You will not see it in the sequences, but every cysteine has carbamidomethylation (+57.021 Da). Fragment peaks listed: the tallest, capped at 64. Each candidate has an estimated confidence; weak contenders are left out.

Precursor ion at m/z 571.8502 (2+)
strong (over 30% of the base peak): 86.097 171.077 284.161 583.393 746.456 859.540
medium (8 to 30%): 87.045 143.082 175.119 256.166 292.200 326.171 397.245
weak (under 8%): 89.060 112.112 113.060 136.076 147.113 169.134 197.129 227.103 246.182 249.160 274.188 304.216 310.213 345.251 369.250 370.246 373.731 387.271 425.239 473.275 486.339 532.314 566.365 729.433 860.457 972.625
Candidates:
1. (+26)-SGILYPVIVR | 85%
2. other | 15%
Modified residues: an acetaldehyde adduct on the N-terminus; Calculated monoisotopic mass: 1141.6859 Da; Intensity explained: 90%; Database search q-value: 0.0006; Protein: Photosystem I reaction center subunit IV (psaE, P12975); Protein positions: 31-40; Protein's organism: Synechocystis sp.
Explained peaks: 86.097 Imm-L/I, 136.076 Imm-Y, 143.082 a2, 169.134 int(PV-CO), 171.077 b2, 175.119 y1, 197.129 int(PV), 256.166 a3, 274.188 y2, 284.161 b3, 292.200 y5 2+, 310.213 int(PVI), 369.250 a4, 370.246 y3-NH3, 373.731 y6 2+, 387.271 y3, 397.245 b4, 473.275 int(LYPV), 486.339 y4, 566.365 y5-NH3, 583.393 y5, 729.433 y6-NH3, 746.456 y6, 859.540 y7, 972.625 y8

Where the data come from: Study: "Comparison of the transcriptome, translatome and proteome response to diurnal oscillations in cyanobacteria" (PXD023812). The origin of the sample is Synechocystis sp. PCC 6803 substr. GT-I. Sample details: strain: PCC 6803 substrain GT-I; material: cells; medium: BG-11; setting: turbidostat photobioreactor, artificial day-night light regime, 7% CO2. Digestion: trypsin. Instrument: Q Exactive HF, HCD.